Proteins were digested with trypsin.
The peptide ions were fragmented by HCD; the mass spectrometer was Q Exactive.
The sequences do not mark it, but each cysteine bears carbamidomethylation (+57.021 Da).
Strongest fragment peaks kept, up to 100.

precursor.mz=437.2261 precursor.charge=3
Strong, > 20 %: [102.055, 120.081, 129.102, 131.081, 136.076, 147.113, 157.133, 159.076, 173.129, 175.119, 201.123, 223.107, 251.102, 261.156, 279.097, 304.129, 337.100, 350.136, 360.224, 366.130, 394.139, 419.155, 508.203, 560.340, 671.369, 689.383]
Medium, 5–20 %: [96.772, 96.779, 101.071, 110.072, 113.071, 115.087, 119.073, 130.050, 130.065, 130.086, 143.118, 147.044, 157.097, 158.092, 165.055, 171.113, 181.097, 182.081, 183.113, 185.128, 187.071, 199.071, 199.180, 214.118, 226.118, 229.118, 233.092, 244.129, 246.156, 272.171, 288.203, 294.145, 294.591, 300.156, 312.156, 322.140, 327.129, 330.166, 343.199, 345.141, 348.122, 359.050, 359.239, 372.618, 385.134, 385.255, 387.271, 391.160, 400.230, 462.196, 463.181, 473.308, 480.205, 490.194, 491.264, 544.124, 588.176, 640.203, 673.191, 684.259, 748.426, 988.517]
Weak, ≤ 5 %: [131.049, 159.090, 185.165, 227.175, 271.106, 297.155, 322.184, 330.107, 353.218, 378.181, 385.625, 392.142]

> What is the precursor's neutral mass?
M = (m/z − 1.00728) × 3 = 1308.656 Da.

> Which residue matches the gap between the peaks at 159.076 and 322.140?
The residue matching the gap of 163.064 is tyrosine (Y), residue mass 163.063.

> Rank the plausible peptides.
ASYDAIESLVNK (very high, 99%)

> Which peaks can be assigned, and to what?
immonium E at 102.055, y1-H2O at 129.102, y1-NH3 at 130.086, y2++ at 131.081, immonium Y at 136.076, y1 at 147.113, b2 at 159.076, y2-NH3 at 244.129, y2 at 261.156, a3 at 294.145, DAI internal at 300.156, b3-H2O at 304.129, IES-H2O internal at 312.156, b3 at 322.140, IES internal at 330.166, y3-NH3 at 343.199, SYD-H2O internal at 348.122, YDA internal at 350.136, y3 at 360.224, SYD internal at 366.130, b4-H2O at 419.155, y4 at 473.308, b5-H2O at 490.194, b5 at 508.203, y5 at 560.340, y6-H2O at 671.369, y6 at 689.383

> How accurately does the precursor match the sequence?
The error is +0.2 ppm, given a calculated m/z of 437.2260.